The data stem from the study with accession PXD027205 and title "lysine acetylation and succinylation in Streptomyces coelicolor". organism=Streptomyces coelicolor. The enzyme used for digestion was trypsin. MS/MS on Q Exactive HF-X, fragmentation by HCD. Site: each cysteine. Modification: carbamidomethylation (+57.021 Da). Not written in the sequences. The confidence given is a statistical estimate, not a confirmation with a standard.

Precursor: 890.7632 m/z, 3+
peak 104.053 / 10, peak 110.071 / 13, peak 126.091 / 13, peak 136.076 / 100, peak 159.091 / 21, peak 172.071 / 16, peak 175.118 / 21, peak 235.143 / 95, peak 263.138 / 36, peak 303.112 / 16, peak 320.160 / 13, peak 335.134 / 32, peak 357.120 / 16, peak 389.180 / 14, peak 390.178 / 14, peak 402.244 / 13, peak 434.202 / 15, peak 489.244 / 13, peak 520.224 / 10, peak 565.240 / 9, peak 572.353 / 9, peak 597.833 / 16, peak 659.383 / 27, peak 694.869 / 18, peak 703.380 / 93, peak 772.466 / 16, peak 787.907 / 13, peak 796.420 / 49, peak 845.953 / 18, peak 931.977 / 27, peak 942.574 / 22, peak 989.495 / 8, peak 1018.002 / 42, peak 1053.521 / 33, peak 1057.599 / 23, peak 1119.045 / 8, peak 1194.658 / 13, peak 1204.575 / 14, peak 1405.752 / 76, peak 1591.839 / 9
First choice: VYGNMAGDGDVWPNHDK[Acetyl]LSAVNIR, probability 99%
Modifications: acetylation on K17; Elemental formula: C116H176N34O37S; Mass error: +0.8 ppm; Share of listed intensity explained: 94%; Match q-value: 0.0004; From protein: Oxidoreductase (SCO4352, Q9F2Z5); Species: Streptomyces coelicolor
Explained peaks:
peak 104.053 / 10 = Imm-M, peak 110.071 / 13 = Imm-H, peak 126.091 / 13 = Imm-K(ac)-NH3, peak 136.076 / 100 = Imm-Y, peak 159.091 / 21 = Imm-W, peak 172.071 / 16 = internal GN, peak 175.118 / 21 = y_1+, peak 235.143 / 95 = a_2+, peak 263.138 / 36 = b_2+, peak 303.112 / 16 = internal GNM, peak 320.160 / 13 = b_3+, peak 335.134 / 32 = internal YGN, peak 357.120 / 16 = none, peak 389.180 / 14 = none, peak 390.178 / 14 = none, peak 402.244 / 13 = y_3+, peak 434.202 / 15 = b_4+, peak 489.244 / 13 = none, peak 520.224 / 10 = none, peak 565.240 / 9 = b_5+, peak 572.353 / 9 = y_5+, peak 597.833 / 16 = y_10++, peak 659.383 / 27 = y_6+, peak 694.869 / 18 = y_12-NH3++, peak 703.380 / 93 = y_12++, peak 772.466 / 16 = y_7+, peak 787.907 / 13 = y_13-NH3++, peak 796.420 / 49 = y_13++, peak 845.953 / 18 = y_14++, peak 931.977 / 27 = y_16++, peak 942.574 / 22 = y_8+, peak 989.495 / 8 = y_17++, peak 1018.002 / 42 = y_18++, peak 1053.521 / 33 = y_19++, peak 1057.599 / 23 = y_9+, peak 1119.045 / 8 = y_20++, peak 1194.658 / 13 = y_10+, peak 1204.575 / 14 = y_22++, peak 1405.752 / 76 = y_12+, peak 1591.839 / 9 = y_13+